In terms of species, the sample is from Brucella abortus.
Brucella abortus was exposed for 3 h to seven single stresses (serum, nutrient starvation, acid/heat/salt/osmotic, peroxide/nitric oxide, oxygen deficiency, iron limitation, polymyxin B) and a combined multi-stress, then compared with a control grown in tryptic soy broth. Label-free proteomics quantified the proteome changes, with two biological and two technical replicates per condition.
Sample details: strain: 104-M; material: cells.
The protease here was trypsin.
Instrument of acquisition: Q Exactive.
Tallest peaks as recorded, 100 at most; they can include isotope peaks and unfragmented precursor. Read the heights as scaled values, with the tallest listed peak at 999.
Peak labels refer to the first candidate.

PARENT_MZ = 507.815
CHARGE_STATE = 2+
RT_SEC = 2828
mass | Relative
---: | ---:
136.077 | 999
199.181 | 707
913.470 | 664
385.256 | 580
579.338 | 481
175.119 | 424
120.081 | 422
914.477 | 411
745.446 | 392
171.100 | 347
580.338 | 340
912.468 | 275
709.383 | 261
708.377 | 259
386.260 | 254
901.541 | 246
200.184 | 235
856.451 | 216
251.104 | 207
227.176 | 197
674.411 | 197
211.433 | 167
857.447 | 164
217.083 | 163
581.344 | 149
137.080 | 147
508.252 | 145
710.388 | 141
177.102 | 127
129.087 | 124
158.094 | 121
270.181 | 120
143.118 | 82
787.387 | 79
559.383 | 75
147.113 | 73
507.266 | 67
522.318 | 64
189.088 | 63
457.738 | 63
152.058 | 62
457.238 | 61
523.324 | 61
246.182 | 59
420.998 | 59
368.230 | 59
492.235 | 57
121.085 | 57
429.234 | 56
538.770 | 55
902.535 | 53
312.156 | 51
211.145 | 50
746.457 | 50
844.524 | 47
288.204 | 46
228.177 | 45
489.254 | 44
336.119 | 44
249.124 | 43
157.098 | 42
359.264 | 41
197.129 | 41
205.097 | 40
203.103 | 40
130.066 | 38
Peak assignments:
y1: 147.11
y2: 246.18
y3: 359.26
y5: 559.38
y6: 674.41
y7: 745.45
y8: 844.52
y9: 901.54
b3: 270.18
a2: 143.12
First choice: LGVAN(deam)SILVK, probability 0.90
Modified residues: deamidation on N5; Formula: C46H83N11O14; Theoretical neutral mass: 1013.6121 Da; Bond coverage: 8 of 9; Protein: Enolase (eno, Q57D07); Position in protein: 327-336; Measured neutral mass: 1013.615 Da